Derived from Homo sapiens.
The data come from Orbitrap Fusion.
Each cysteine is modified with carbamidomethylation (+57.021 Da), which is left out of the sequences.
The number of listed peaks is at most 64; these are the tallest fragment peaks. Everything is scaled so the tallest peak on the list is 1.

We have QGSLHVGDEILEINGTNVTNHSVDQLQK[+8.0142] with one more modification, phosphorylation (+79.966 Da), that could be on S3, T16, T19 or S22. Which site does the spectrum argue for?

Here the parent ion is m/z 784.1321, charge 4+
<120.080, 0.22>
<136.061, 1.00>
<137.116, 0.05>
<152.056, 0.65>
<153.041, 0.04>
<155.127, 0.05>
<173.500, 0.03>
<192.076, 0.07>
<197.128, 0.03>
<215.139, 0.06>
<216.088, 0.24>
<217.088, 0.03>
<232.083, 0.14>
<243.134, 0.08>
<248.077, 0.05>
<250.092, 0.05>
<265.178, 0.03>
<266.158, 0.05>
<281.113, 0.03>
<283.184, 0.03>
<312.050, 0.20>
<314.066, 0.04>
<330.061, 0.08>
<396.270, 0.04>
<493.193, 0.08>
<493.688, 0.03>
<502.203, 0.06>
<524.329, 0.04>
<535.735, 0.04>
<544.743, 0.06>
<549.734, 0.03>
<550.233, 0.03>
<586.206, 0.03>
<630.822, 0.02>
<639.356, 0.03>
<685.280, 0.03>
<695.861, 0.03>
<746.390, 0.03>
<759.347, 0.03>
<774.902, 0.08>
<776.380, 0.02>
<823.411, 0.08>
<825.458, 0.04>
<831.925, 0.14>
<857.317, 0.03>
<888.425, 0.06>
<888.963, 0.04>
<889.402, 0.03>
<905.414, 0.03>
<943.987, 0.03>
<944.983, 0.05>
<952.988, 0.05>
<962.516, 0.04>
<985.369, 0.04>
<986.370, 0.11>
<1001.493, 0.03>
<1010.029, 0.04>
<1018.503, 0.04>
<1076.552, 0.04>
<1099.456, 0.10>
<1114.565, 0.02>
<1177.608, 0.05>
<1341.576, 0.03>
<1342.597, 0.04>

A fit to b9²⁺ at 502.203, y14²⁺ at 774.902 and y15²⁺ at 831.925 is obtained with S3 and not with T16. Placement on S3 fits b9²⁺ at 502.203, y14²⁺ at 774.902 and y15²⁺ at 831.925; placement on T19 does not. Ion evidence (b9²⁺ at 502.203, y14²⁺ at 774.902 and y15²⁺ at 831.925) fits S3, not S22. Result: site S3, QGS[+79.9663]LHVGDEILEINGTNVTNHSVDQLQK[+8.0142].

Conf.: 0.99
Identified fragments:
m/z 137.116: y1-H2O
m/z 155.127: y1
m/z 265.178: y2-H2O
m/z 266.158: y2-NH3
m/z 283.184: y2
m/z 396.270: y3
m/z 493.193: b9-H2O²⁺
m/z 493.688: b9-NH3²⁺
m/z 502.203: b9²⁺
m/z 524.329: y4
m/z 549.734: b10-H2O²⁺
m/z 550.233: b10-NH3²⁺
m/z 586.206: b5-NH3
m/z 630.822: b12-H3PO4²⁺
m/z 639.356: y5
m/z 685.280: b6-NH3
m/z 695.861: y12²⁺
m/z 746.390: y13²⁺
m/z 774.902: y14²⁺
m/z 776.380: b8-H3PO4
m/z 823.411: b16-H3PO4²⁺
m/z 825.458: y7
m/z 831.925: y15²⁺
m/z 857.317: b8-NH3
m/z 905.414: b9-H3PO4
m/z 943.987: y17-H2O²⁺
m/z 952.988: y17²⁺
m/z 962.516: y8
m/z 985.369: b9-H2O
m/z 986.370: b9-NH3
m/z 1018.503: b10-H3PO4
m/z 1076.552: y9
m/z 1099.456: b10-NH3
m/z 1177.608: y10
m/z 1341.576: b12-NH3
m/z 1342.597: b12-NH3 M+1